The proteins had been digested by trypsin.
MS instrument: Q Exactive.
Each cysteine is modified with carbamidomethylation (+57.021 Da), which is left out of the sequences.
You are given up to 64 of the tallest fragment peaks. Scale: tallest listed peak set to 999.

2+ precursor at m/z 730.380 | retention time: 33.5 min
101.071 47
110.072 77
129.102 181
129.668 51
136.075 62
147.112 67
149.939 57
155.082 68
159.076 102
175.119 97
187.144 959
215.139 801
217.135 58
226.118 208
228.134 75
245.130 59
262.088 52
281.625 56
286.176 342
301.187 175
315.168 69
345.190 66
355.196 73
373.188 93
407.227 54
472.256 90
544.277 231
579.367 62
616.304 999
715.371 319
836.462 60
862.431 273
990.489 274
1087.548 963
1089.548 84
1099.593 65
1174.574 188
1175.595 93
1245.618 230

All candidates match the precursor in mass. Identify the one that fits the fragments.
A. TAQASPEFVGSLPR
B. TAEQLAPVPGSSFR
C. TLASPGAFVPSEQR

Result: C, TLASPGAFVPSEQR. Series b and y, matched ions: 1 for A, 1 for B and 11 for C.

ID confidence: 99%
What each peak is:
mz,ion
175.119,y1
616.304,y5
715.371,y6
862.431,y7
990.489,y9
1087.548,y10
544.277,y10(2+)
1174.574,y11
1245.618,y12
215.139,b2
286.176,b3
355.196,b4-H2O
187.144,a2
155.082,int. PG
159.076,int. AS
226.118,int. PGA
373.188,int. PGAF
472.256,int. PGAFV
101.071,immonium Q